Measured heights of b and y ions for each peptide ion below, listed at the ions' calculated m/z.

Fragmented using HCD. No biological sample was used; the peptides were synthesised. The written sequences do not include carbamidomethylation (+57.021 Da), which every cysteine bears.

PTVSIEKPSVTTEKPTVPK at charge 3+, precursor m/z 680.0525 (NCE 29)
147.113	200	y1
199.108	90	b2
244.166	999	y2
298.176	90	b3
385.208	60	b4
450.263	90	y8 2+
470.261	20	b9 2+
500.787	220	y9 2+
519.795	20	b10 2+
541.334	240	y5
550.322	50	y10 2+
570.319	20	b11 2+
593.838	20	y11 2+
627.335	60	b6
642.364	290	y12 2+
669.429	110	y6
755.430	430	b7
798.472	140	y7
848.462	60	b16 2+
897.996	160	b17 2+
899.520	190	y8
939.515	190	b9
1000.567	370	y9
1038.583	170	b10
1099.636	30	y10
1139.631	50	b11
1240.678	20	b12
1283.721	170	y12
1369.721	90	b13

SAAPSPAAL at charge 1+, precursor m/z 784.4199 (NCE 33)
159.076	40	b2
203.139	60	y2
230.114	70	b3
274.176	40	y3
327.166	110	b4
371.229	999	y4
414.198	40	b5
458.261	80	y5
511.251	30	b6
555.314	410	y6
582.288	60	b7
626.351	100	y7
653.325	50	b8

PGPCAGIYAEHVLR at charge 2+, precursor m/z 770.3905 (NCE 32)
155.081	170	b2
175.119	230	y1
288.203	120	y2
387.271	40	y3
412.165	170	b4
483.202	210	b5
524.330	280	y4
540.224	90	b6
644.827	130	y11 2+
653.373	120	y5
693.353	889	y12 2+
721.864	290	y13 2+
724.410	350	y6
887.473	909	y7
1000.557	250	y8
1016.451	50	b10
1057.579	999	y9
1128.616	629	y10
1288.647	270	y11
1365.662	40	b13
1385.699	50	y12
1442.721	60	y13

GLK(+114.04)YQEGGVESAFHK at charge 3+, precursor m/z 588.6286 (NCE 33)
147.113	440	y1
171.113	140	b2
284.172	370	y2
413.251	410	b3
431.240	160	y3
466.235	90	y9 2+
502.277	180	y4
576.314	170	b4
589.309	999	y5
676.318	130	y12 2+
704.373	180	b5
718.352	909	y6
797.386	180	y13 2+
874.442	200	y8
890.437	90	b7
931.463	470	y9
947.458	200	b8
1060.506	330	y10

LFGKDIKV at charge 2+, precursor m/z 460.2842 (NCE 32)
118.086	150	y1
246.181	390	y2
261.160	250	b2
301.697	10	y5 2+
318.181	40	b3
330.208	60	y6 2+
359.265	340	y3
401.745	30	b7 2+
403.742	380	y7 2+
446.276	60	b4
474.292	160	y4
561.303	939	b5
602.387	80	y5
659.409	999	y6
674.387	140	b6
802.482	20	b7
806.477	529	y7

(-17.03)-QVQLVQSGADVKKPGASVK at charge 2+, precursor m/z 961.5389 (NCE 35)
147.113	60	y1
211.108	70	b2
333.213	30	y3
339.166	999	b3
404.250	20	y4
452.250	350	b4
461.272	20	y5
551.319	100	b5
558.325	330	y6
622.354	40	y13 2+
686.420	120	y7
814.515	30	y8
913.583	90	y9
1028.610	30	y10
1099.647	20	y11
1156.668	50	y12
1243.700	100	y13
1364.753	30	b13
1371.759	80	y14
1470.828	40	y15

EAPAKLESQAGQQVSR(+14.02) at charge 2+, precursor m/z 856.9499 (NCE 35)
189.135	120	y1
201.087	90	b2
276.167	80	y2
298.140	70	b3
375.235	30	y3
503.294	70	y4
610.356	110	b6
631.352	40	y5
672.865	250	y12 2+
688.374	300	y6
739.398	30	b7
756.910	400	y14 2+
759.411	370	y7
792.429	80	y15 2+
887.469	230	y8
974.501	719	y9
1103.544	999	y10
1216.628	889	y11
1344.723	180	y12
1415.760	90	y13
1512.813	30	y14

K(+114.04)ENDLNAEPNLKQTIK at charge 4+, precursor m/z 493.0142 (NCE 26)
147.113	40	y1
260.197	10	y2
301.132	70	b4 2+
357.674	20	b5 2+
361.245	10	y3
372.188	70	b2
414.696	20	b6 2+
419.238	20	y11 3+
422.766	10	y7 2+
450.215	10	b7 2+
456.933	10	y12 3+
471.293	639	y8 2+
486.231	50	b3
489.303	20	y4
535.814	110	y9 2+
571.332	450	y10 2+
601.258	869	b4
617.398	20	y5
628.354	999	y11 2+
684.896	40	y12 2+
714.342	140	b5
730.482	10	y6
742.409	10	y13 2+
828.385	30	b6
844.525	10	y7
899.422	10	b7
941.578	200	y8
1070.620	20	y9